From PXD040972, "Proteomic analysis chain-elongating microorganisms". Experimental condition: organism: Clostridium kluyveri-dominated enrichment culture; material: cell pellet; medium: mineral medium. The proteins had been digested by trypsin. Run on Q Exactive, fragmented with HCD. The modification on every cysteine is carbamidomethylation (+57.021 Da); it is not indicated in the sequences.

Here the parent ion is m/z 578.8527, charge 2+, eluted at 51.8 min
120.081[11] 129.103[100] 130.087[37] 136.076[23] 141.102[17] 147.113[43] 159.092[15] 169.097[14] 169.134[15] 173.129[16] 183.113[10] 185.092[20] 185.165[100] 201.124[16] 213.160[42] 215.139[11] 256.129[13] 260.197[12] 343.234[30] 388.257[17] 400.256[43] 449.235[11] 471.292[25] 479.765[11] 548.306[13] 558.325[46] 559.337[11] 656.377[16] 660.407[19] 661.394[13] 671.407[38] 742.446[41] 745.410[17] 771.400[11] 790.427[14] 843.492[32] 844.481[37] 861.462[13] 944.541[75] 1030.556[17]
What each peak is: 129.103 is y1-H2O | 130.087 is y1-NH3 | 147.113 is y1 | 173.129 is int LS-CO | 183.113 is int LS-H2O | 185.165 is a2 | 201.124 is int LS | 213.160 is b2 | 215.139 is int LT | 343.234 is y3 | 400.256 is y4 | 471.292 is y5 | 558.325 is y6 | 671.407 is y7 | 742.446 is y8 | 843.492 is y9 | 944.541 is y10
Possible peptides: {"VLTTALSAGPVK": "99%"}
Mods: none | Mass error: +3.9 ppm | Bond coverage: 9 of 11 | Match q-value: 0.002 | Neutral mass: 1155.691 Da | Cleavage: one end was not made by the enzyme | Stretches of unproven order: V1-L2, P10-V11